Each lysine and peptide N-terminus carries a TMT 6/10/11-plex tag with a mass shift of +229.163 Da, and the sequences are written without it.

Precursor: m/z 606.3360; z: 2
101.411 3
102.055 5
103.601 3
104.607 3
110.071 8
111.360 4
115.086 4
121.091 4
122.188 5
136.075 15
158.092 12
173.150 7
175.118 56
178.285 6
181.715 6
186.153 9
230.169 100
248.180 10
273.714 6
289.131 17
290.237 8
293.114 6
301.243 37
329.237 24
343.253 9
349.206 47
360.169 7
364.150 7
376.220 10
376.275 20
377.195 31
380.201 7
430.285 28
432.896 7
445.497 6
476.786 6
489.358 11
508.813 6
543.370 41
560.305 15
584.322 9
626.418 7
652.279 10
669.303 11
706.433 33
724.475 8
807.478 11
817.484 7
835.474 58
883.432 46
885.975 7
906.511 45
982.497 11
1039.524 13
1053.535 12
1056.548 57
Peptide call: VTIYEAMR - 99%
Mods: only the fixed ones
Calculated monoisotopic mass: 1210.6583 Da
Precursor mass error: -0.7 ppm
Cleavages seen: 7 of 7
From protein: Plectin (PLEC, A0A8I3N0L9)
Residues: 3448-3455
Protein's organism: Canis lupus
Observed mass: 1210.657 Da
Order taken from the database: none
Interpreted peaks: imm. E at 102.06, imm. Y at 136.08, y1-NH3 at 158.09, y1 at 175.12, whole tag at 230.17, y2-NH3 at 289.13, internal-YE at 293.11, a1 at 301.24, b1 at 329.24, y3-NH3 at 360.17, internal-YEA at 364.15, y3 at 377.20, b2 at 430.29, b3 at 543.37, y5-NH3 at 652.28, y5 at 669.30, b4 at 706.43, a5 at 807.48, b5 at 835.47, y7 at 883.43, b6 at 906.51

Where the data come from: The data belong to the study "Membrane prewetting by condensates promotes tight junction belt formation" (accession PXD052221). The sample analysed here came from Canis lupus familiaris. Recorded for this sample: strain: MDCK-II. The proteins underwent trypsin digestion. Measured on Orbitrap Fusion Lumos.